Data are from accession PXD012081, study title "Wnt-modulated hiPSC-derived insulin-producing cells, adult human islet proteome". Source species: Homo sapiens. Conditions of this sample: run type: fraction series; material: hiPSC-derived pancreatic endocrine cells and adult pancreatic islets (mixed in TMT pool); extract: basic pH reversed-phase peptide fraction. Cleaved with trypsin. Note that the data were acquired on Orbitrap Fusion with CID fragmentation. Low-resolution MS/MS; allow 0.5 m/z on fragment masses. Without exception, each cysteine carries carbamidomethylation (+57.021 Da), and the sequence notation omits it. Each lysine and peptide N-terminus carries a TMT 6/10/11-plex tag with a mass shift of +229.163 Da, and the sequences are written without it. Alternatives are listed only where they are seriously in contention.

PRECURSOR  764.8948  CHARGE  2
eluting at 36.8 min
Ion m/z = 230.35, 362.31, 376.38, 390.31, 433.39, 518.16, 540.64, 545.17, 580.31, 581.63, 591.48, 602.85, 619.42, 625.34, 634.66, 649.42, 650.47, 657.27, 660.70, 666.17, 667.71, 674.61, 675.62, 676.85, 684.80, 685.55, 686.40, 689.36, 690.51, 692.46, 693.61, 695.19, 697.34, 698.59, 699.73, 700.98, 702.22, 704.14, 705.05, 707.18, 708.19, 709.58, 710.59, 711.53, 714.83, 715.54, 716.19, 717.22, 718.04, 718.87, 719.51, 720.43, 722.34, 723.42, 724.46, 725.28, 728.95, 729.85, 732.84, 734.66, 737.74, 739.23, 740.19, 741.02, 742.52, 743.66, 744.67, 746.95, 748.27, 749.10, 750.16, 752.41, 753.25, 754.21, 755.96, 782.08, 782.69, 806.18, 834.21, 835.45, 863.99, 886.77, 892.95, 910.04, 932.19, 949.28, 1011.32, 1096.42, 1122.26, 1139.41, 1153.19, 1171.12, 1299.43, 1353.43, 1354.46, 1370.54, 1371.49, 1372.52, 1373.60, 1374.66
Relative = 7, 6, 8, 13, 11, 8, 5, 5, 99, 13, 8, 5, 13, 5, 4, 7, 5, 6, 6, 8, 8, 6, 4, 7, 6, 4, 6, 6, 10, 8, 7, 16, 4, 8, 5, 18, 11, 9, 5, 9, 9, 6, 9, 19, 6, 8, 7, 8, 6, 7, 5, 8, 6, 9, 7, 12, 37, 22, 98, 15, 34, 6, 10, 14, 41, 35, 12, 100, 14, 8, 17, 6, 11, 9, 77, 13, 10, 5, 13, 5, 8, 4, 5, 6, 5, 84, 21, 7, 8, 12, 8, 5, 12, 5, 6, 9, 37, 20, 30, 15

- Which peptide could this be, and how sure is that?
  CQTQSDFGK
Match confidence: 99%

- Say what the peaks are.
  [(580.31, "y3"), (695.19, "y4"), (782.08, "y5"), (1011.32, "y7"), (1139.41, "y8"), (518.16, "b2"), (746.95, "b4"), (834.21, "b5"), (949.28, "b6"), (1096.42, "b7"), (1153.19, "b8"), (932.19, "b6-NH3"), (755.96, "prec-H2O++")]

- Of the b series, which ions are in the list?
  b2, b4, b5, b6, b7 and b8.

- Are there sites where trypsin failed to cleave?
  Count: 0.

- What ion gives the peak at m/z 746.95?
  At m/z 746.95: b4, corresponding to the first 4 residues (CQTQ), charge 1+.

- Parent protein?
  Maternal embryonic leucine zipper kinase (MELK, Q14680), residues 598 to 606.